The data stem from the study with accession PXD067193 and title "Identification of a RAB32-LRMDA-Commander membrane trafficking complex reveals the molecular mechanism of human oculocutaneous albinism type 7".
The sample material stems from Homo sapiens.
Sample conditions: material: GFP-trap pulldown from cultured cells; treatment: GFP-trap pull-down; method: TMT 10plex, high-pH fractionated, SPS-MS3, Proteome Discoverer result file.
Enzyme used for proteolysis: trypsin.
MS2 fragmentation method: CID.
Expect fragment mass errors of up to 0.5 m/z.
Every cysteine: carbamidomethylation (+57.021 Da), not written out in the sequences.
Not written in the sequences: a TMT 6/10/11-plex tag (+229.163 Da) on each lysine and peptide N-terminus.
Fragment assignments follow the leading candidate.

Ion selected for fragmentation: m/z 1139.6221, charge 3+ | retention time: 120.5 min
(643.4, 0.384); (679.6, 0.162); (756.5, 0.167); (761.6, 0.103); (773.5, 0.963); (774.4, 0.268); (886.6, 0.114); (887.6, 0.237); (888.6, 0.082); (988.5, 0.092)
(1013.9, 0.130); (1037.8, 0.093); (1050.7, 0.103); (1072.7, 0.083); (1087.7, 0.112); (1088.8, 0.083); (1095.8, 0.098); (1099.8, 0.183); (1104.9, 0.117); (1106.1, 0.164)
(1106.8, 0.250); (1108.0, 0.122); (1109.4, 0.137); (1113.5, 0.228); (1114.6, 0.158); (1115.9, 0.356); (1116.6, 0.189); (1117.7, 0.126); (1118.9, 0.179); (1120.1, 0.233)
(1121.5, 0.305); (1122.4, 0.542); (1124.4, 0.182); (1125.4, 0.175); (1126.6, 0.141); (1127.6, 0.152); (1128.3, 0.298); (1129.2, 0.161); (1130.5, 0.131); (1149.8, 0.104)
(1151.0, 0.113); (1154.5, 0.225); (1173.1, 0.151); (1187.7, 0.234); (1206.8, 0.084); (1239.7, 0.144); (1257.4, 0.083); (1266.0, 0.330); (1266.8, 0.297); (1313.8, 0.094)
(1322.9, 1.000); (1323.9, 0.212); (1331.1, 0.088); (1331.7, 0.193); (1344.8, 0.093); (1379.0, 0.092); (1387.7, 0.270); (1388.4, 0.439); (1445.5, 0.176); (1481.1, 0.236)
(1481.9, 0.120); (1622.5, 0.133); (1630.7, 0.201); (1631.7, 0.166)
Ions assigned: 643.4 b4; 679.6 y8++; 756.5 b5; 773.5 y5; 774.4 y5 isotope; 886.6 y6; 887.6 b6; 888.6 b6 isotope; 988.5 b7; 1037.8 y14++; 1115.9 y16++; 1187.7 b9; 1266.0 y19++ or b19++; 1313.8 b20-H2O++; 1322.9 b20++; 1387.7 y21++; 1445.5 y22++; 1481.1 y23++
Leading candidate: NIADLMTQAGVEELESENKIPATQK 99%
PTMs: only the fixed ones; Molecular formula: C139[13C]12H253N34[15N]3O49S; Bond coverage: 11 of 24; From protein: Heat shock factor-binding protein 1 (HSBP1, O75506); Precursor neutral mass: 3415.844 Da